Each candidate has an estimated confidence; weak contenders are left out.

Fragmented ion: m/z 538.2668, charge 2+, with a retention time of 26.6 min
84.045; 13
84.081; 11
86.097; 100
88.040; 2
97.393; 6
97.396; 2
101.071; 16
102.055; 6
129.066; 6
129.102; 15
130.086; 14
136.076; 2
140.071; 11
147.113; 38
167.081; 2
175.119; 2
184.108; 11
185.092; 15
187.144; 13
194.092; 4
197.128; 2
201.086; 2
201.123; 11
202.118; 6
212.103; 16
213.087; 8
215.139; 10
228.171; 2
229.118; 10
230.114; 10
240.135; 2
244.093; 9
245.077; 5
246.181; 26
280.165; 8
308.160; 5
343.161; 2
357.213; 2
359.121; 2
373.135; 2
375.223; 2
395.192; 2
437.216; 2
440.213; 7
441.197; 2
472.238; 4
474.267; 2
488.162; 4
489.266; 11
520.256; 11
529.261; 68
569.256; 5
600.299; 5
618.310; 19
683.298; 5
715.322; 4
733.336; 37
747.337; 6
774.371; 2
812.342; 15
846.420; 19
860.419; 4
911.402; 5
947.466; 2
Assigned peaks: 84.05 Imm-E-H2O | 84.08 Imm-K-NH3 | 86.10 Imm-L/I | 88.04 Imm-D | 101.07 a1 | 102.06 Imm-E | 129.10 y1-H2O | 130.09 y1-NH3 | 147.11 y1 | 187.14 internal TL-CO | 197.13 internal TL-H2O | 201.12 internal LD-CO | 202.12 a2 | 212.10 b2-H2O | 213.09 b2-NH3 | 215.14 internal TL | 228.17 y2-H2O | 229.12 internal LD | 230.11 b2 | 244.09 internal EN | 245.08 internal DE | 246.18 y2 | 343.16 internal NEV | 357.21 y3-H2O | 359.12 internal DEN | 373.14 internal ENE | 375.22 y3 | 440.21 b4-H2O | 441.20 b4-NH3 | 472.24 y4-NH3 | 488.16 internal DENE | 489.27 y4 | 529.26 precursor-H2O++ | 569.26 b5-H2O | 600.30 y5-H2O | 618.31 y5 | 683.30 b6-H2O | 715.32 y6-H2O | 733.34 y6 | 812.34 b7-H2O | 846.42 y7 | 911.40 b8-H2O | 947.47 y8
Candidate peptides: {"QTLDENEVK": 0.99}
Modifications: none; Formula: C44H74N12O19; Theoretical neutral mass: 1074.5193 Da; Precursor error: -0.3 ppm; Matched intensity: 84%; Taxon: Porites lobata; Observed mass: 1074.519 Da

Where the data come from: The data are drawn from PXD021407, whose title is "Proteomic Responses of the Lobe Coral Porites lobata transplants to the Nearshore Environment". Sample organism: Porites lobata. The enzyme used for digestion was trypsin. The measurements used Q Exactive as the mass spectrometer and HCD for fragmentation.